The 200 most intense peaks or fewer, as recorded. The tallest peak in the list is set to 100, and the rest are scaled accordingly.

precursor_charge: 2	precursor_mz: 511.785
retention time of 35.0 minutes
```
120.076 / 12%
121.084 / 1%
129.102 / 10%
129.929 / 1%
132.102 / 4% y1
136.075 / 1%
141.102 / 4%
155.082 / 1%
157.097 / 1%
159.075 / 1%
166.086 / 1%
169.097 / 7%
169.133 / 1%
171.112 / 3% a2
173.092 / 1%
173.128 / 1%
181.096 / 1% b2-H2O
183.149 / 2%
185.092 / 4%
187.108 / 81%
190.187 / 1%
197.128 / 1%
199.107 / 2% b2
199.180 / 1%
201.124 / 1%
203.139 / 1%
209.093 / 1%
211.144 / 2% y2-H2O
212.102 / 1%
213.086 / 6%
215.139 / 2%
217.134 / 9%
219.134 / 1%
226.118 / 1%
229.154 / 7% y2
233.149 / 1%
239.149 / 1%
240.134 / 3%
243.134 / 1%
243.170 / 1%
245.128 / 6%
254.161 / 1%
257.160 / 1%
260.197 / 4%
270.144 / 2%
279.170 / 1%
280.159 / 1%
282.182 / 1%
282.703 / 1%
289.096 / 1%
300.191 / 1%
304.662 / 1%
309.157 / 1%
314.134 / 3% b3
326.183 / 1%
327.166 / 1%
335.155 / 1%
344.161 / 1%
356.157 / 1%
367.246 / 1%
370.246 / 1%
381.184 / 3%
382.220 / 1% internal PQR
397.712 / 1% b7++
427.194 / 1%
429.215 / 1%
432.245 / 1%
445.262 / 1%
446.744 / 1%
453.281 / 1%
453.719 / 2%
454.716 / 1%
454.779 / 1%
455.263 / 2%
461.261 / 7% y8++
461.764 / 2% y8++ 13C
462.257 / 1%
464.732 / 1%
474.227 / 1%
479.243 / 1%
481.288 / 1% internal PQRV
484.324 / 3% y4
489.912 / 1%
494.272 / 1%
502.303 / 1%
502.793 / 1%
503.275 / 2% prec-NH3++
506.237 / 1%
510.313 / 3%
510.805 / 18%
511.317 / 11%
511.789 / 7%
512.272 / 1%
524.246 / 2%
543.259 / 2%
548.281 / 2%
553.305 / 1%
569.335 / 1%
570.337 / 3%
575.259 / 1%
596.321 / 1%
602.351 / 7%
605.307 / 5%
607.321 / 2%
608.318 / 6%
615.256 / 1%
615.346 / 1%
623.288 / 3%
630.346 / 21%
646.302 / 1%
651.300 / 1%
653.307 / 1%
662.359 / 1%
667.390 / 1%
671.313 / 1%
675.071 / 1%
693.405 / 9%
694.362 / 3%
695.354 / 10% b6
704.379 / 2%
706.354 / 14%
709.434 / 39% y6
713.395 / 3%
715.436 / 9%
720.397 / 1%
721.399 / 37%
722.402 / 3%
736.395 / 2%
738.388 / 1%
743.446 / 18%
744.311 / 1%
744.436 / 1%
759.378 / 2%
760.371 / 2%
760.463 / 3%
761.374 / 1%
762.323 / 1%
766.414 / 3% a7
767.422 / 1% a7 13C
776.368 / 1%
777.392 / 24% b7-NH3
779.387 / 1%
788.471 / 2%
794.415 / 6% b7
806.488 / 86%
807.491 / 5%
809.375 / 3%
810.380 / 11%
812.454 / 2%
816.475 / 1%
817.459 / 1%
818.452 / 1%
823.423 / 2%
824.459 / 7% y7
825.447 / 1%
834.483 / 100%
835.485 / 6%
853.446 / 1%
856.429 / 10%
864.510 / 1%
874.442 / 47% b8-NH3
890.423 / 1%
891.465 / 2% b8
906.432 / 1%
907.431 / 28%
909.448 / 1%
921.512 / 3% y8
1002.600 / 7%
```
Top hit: TPDPQRVPL (0.99)
Chemical formula: C45H75N13O14
Calculated mass: 1021.5556 Da
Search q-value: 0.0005
Source protein: Nuclear pore complex protein Nup98-Nup96 (NUP98, P52948)
Organism: Homo sapiens
Neutral mass: 1021.555 Da

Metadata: The sample was taken from Homo sapiens. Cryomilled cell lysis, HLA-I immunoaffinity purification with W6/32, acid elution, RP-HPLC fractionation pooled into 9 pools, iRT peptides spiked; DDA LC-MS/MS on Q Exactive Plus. The sample: strain: C1R.B*07:02; material: B-lymphoblastoid cells; genotype: transfected with HLA-B*07:02; treatment: uninfected; extract: HLA class I peptides immunopurified with W6/32 antibody; fraction: pool 3. Digestion protocol: none (no protease).